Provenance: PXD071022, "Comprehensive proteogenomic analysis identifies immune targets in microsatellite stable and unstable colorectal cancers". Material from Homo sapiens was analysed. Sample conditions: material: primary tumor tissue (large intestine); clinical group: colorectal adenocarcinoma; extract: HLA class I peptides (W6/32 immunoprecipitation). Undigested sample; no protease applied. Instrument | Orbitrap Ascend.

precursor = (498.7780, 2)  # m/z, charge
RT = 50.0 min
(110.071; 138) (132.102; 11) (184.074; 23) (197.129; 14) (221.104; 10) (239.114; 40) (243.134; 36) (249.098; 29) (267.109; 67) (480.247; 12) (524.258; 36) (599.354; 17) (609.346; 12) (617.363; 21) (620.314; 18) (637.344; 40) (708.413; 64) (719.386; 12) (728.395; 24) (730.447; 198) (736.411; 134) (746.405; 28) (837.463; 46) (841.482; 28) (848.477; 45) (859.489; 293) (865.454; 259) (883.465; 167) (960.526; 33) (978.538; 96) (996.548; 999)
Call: HETRLVEI - 99%
Formula: C43H73N13O14; Calculated mass: 995.5400 Da; Precursor error: +1.5 ppm; Matched intensity: 83%; Protein's organism: Homo sapiens; Measured neutral mass: 995.541 Da; Residues whose order the peaks leave open: T3-R4
Annotation: 132.102 = y1 | 730.447 = y6 | 859.489 = y7 | 267.109 = b2 | 524.258 = b4 | 637.344 = b5 | 736.411 = b6 | 865.454 = b7 | 243.134 = y2-H2O | 841.482 = y7-H2O | 249.098 = b2-H2O | 620.314 = b5-NH3 | 719.386 = b6-NH3 | 239.114 = a2 | 609.346 = a5 | 708.413 = a6 | 837.463 = a7 | 996.548 = p | 110.071 = H immonium